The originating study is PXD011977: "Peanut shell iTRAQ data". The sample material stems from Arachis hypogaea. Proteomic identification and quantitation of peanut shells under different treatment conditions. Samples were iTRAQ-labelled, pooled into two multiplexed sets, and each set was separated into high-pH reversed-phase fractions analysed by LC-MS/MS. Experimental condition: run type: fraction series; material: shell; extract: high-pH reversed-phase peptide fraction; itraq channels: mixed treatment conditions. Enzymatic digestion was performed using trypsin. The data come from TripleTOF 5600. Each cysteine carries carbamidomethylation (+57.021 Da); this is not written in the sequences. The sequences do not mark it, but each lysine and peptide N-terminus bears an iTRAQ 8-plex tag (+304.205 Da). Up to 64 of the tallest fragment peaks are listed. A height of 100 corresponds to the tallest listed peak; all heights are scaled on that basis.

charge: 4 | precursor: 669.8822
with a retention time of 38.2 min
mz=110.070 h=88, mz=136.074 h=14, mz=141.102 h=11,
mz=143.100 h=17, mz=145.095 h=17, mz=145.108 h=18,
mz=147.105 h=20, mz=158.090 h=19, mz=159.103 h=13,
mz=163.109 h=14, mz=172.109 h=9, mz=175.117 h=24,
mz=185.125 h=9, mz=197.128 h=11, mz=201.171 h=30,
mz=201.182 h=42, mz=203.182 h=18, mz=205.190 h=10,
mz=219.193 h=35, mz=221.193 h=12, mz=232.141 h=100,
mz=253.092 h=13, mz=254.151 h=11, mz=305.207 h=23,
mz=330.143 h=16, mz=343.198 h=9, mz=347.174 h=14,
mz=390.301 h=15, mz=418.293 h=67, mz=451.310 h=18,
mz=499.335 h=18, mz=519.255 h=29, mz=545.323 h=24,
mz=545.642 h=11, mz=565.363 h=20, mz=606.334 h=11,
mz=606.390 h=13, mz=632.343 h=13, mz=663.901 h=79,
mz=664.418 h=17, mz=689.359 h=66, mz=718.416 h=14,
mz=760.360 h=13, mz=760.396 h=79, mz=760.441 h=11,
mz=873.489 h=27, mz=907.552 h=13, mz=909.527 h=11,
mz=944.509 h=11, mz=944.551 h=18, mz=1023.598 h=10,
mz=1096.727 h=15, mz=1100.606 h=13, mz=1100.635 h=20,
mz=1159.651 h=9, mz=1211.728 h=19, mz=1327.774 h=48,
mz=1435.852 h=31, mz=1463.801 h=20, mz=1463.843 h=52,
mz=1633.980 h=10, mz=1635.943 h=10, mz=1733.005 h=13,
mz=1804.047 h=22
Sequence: IFKVDDHIGVAIAGLTADGR
Probability correct: 99%
Mods: only the fixed ones; Molecular formula: C106[13C]14H198N32[15N]2O34; Calculated mass: 2675.5220 Da; Precursor error: -8.3 ppm; Explained intensity: 60%; Observed mass: 2675.500 Da; Order taken from the database: T16-A17
Fragment ions:
  110.07 H immonium
  158.09 y1-NH3
  175.12 y1
  232.14 y2
  253.09 internal-DH
  330.14 y3-NH3
  343.20 internal-AGLT
  347.17 y3
  390.30 a1
  418.29 b1
  499.34 b3 2+
  519.26 y5
  545.32 b9 3+
  565.36 b2
  606.39 b5 2+
  632.34 y6
  663.90 b6 2+
  689.36 y7
  760.40 y8
  873.49 y9
  944.51 y10
  1096.73 b4
  1100.61 y12
  1435.85 a7
  1463.84 b7
  1633.98 b9
  1733.01 b10
  1804.05 b11